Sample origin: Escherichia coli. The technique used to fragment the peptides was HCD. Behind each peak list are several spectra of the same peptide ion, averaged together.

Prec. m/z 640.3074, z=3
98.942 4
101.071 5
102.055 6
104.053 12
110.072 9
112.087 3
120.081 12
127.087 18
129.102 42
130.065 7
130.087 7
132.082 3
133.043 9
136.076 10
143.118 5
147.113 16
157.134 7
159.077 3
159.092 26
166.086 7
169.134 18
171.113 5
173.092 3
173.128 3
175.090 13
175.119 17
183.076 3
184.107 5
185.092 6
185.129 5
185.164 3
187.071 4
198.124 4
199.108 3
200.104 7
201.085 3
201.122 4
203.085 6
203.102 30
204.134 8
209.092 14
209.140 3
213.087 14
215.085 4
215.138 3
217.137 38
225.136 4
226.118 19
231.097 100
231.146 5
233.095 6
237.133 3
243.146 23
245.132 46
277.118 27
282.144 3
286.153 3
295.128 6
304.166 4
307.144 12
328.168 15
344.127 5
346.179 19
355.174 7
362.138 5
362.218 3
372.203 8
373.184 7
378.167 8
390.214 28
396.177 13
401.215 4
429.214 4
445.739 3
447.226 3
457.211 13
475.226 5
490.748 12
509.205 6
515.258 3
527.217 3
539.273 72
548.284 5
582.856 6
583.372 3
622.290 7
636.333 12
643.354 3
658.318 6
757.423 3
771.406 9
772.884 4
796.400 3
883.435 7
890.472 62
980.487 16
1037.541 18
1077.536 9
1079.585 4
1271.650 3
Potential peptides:
* TIN[Deamidated]YFAMPPSTFGAIC[Carbamidomethyl]K	firm
Modifications: deamidation on N3 and carbamidomethylation on C16 | Chemical formula: C88H131N19O25S2 | Monoisotopic mass: 1917.9005 Da | Intensity explained: 23% | Backbone bonds with an ion: 8 of 16 | Protein: Glucose-6-phosphate 1-dehydrogenase (zwf, P0AC53) | Protein positions: 113-129 | Species: Escherichia coli | Residues whose order the peaks leave open: T1-I2, N3-M7, T11-F12, G13-I15
Marked peaks:
m/z 104.053: M immonium
m/z 120.081: F immonium
m/z 129.102: y1-H2O
m/z 130.087: y1-NH3
m/z 133.043: C(cam) immonium
m/z 136.076: Y immonium
m/z 147.113: y1
m/z 215.138: b2
m/z 307.144: y2
m/z 490.748: y9^2
m/z 539.273: y10^2
m/z 548.284: y5
m/z 622.290: b5-H2O
m/z 796.400: y7
m/z 883.435: y8
m/z 980.487: y9
m/z 1077.536: y10